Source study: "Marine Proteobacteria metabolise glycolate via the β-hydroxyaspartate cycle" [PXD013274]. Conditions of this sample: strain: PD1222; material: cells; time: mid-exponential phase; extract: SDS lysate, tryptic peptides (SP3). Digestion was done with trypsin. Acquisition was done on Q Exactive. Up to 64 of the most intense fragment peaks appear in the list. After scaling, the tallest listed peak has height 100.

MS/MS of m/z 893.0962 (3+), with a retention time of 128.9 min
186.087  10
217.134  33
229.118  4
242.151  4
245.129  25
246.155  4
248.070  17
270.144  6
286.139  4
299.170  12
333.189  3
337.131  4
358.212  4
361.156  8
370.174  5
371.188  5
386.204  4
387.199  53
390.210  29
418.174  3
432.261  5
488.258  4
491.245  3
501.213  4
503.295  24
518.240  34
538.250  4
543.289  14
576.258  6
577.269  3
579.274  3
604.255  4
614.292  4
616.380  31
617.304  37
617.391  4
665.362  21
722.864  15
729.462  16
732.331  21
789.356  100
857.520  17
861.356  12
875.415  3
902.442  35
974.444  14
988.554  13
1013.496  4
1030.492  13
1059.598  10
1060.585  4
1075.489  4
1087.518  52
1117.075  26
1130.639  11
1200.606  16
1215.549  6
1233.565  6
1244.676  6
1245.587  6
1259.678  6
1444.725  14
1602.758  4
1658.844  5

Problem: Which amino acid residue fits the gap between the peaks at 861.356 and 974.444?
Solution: Observed 113.088, residue mass 113.084, matched to leucine or isoleucine (L/I).

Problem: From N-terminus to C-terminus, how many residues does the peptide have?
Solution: It has 24 residues.

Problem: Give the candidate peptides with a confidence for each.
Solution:
1) SC[Carbamidomethyl]LGWQELTGTPFLGQIGDVMPDR [confident]

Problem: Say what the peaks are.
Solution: y3 +PDR (387.20), y4 +M (518.24), y5 +V (617.30), y6 +D (732.33), y7 +G (789.36), y8 +I (902.44), y9 +Q (1030.49), y10 +G (1087.52), y11 +L (1200.61), y13 +PF (1444.73), y13 2+ (722.86), b2 +SC[Carbamidomethyl] (248.07), b3 +L (361.16), b4 +G (418.17), b5 +W (604.26), b7 +QE (861.36), b8 +L (974.44), b9 +T (1075.49), b11 +GT (1233.57), y3-NH3 (370.17), y4-NH3 (501.21), b11-H2O (1215.55), a5 (576.26), int(GQ) (186.09), int(PF-CO) (217.13), int(QI) (242.15), int(PF) (245.13), int(IGD) (286.14), int(LGQ) (299.17), int(PFL) (358.21), int(PFLGQ) (543.29)

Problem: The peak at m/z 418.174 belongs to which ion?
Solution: At m/z 418.174: b4, corresponding to the first 4 residues (SCLG), charge 1+.